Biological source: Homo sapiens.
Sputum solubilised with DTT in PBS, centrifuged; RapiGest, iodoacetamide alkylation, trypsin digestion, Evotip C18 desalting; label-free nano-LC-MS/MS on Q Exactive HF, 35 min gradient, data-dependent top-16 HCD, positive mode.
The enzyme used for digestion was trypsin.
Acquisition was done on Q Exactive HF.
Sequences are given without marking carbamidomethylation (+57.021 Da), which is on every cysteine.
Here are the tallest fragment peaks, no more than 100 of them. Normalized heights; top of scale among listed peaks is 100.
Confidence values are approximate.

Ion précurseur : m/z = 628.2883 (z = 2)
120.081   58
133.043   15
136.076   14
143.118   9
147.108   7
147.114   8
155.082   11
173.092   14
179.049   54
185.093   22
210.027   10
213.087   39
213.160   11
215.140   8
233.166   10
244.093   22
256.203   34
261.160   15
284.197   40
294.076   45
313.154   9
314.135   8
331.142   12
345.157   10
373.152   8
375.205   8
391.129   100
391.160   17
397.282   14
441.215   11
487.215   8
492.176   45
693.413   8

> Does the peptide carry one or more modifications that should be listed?
No, there is none to report.

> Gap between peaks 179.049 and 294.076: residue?
Observed difference: 115.027. Matching residue: aspartate (D). Residue mass: 115.027.

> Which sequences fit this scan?
ENFLFLTPDC [99%]

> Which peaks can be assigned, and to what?
imm(F) 120.08; imm(C(cam)) 133.04; y1 179.05; internal-PD-CO 185.09; internal-PD 213.09; internal-LT 215.14; internal-FL-CO 233.17; b2 244.09; internal-FL 261.16; y2 294.08; internal-TPD 314.14; b3-H2O 373.15; internal-NFL 375.21; y3 391.13; b3 391.16; b4-NH3 487.22; y4 492.18